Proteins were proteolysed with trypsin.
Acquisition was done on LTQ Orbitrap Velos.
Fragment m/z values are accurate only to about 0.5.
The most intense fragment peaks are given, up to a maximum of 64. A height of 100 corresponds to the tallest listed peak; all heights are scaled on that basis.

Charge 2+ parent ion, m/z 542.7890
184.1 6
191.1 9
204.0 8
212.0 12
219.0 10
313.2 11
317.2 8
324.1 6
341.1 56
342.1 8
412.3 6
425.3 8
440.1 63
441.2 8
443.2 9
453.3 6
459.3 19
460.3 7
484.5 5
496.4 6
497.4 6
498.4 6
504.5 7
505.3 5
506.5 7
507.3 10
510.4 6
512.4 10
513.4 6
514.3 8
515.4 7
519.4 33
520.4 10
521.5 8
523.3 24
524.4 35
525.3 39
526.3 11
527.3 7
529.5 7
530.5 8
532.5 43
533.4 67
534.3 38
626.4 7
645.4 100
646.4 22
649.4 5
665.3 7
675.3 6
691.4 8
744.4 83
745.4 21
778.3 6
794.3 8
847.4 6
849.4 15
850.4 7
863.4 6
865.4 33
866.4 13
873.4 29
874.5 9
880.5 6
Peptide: [+26.0157]-NAEVWAAGLK (confidence 85%)
Modified residues: an acetaldehyde adduct on the N-terminus
Theoretical neutral mass: 1083.5713 Da
Share of listed intensity explained: 50%
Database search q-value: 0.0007
Neutral mass: 1083.563 Da
Residues whose order the peaks leave open: N1-A2, G8-K10
Peak identities: 184.1 [a2] | 212.0 [b2] | 313.2 [a3] | 317.2 [y3] | 324.1 [b3-NH3] | 341.1 [b3] | 412.3 [a4] | 440.1 [b4] | 441.2 [b4 13C] | 459.3 [y5] | 460.3 [y5 13C] | 533.4 [prec-H2O 2+] | 626.4 [b5] | 645.4 [y6] | 646.4 [y6 13C] | 744.4 [y7] | 745.4 [y7 13C] | 873.4 [y8] | 874.5 [y8 13C]